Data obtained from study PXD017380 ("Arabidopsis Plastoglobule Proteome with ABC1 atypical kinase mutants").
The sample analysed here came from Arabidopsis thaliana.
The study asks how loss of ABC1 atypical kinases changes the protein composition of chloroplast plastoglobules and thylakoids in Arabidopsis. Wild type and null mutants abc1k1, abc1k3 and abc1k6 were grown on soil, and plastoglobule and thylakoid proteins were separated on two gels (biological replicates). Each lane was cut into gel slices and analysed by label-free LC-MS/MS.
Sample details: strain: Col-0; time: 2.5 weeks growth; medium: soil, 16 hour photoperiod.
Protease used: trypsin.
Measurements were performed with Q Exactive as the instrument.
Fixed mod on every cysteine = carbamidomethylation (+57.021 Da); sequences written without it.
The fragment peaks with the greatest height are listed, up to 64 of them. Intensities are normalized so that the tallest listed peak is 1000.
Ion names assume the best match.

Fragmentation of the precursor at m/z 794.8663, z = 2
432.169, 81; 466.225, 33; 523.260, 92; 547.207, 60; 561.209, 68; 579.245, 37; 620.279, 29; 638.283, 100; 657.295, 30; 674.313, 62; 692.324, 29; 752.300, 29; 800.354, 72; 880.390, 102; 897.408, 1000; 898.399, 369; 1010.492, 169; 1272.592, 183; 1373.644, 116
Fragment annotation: [(466.23, "y4"), (523.26, "y5"), (800.35, "y7"), (897.41, "y8"), (1010.49, "y9"), (1272.59, "y11"), (1373.64, "y12"), (432.17, "b4"), (579.25, "b5"), (692.32, "b6"), (620.28, "y6-NH3"), (880.39, "y8-NH3"), (674.31, "b6-H2O")]
Candidate sequences: {"TNTDFLPYNGDGFK": 0.90}
Mods: none
Molecular formula: C72H101N17O24
Calculated mass: 1587.7205 Da
Mass error: -1.6 ppm
Share of listed intensity explained: 75%
Protein: Oxygen-evolving enhancer protein 2-1, chloroplastic (PSBP1, Q42029)
Measured neutral mass: 1587.718 Da
Order not fixed by the main ion series: T1-N2, Y8-N9, D11-K14